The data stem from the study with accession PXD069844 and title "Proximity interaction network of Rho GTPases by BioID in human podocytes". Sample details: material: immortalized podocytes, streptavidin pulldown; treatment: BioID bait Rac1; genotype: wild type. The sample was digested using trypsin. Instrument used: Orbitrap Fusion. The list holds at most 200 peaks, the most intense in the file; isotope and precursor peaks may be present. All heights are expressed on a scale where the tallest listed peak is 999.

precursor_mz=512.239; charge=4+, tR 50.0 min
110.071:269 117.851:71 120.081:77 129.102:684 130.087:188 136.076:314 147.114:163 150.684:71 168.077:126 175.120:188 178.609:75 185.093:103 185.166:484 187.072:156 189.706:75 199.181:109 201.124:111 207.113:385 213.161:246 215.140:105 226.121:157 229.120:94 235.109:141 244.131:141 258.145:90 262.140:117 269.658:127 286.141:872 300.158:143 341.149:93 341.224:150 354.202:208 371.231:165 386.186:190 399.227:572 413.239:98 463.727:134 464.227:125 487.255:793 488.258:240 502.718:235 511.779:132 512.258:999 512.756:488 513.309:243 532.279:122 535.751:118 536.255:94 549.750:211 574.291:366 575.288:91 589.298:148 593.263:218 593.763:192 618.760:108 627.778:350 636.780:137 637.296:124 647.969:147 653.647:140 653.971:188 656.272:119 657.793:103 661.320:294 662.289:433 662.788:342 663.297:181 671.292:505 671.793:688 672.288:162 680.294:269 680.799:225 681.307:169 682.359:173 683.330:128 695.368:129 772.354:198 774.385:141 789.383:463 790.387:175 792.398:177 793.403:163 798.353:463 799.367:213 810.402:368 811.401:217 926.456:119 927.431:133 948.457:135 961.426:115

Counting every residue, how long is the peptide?
18 amino acid residues.

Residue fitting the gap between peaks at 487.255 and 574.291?
A residue mass of 87.032, that of serine (S), matches the observed gap of 87.036.

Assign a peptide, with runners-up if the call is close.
{"SPRPQSFC[+58.0055]HSSSISPQDK": "99%"}

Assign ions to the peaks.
[(147.114, "y1+"), (262.140, "y2+"), (487.255, "y4+"), (244.131, "y4++"), (574.291, "y5+"), (948.457, "y9+"), (653.647, "y17+++"), (185.093, "b2+"), (961.426, "b8+"), (549.750, "b9++"), (593.263, "b10++"), (636.780, "b11++"), (680.294, "b12++"), (129.102, "y1-H2O+"), (130.087, "y1-NH3+"), (627.778, "b11-H2O++"), (671.292, "b12-H2O++"), (671.793, "b12-NH3++"), (341.149, "internal-PQD"), (110.071, "immonium H"), (120.081, "immonium F"), (488.258, "y4+ 13C"), (593.763, "b10++ 13C"), (680.799, "b12++ 13C"), (681.307, "b12++ 13C2")]

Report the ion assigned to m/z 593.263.
The annotation at m/z 593.263 is b10++, which stands for the first 10 residues (SPRPQSFCHS), charge 2+.

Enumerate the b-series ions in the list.
b2, b8, b9, b10, b11 and b12.

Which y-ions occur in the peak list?
y1, y2, y4, y5, y9 and y17.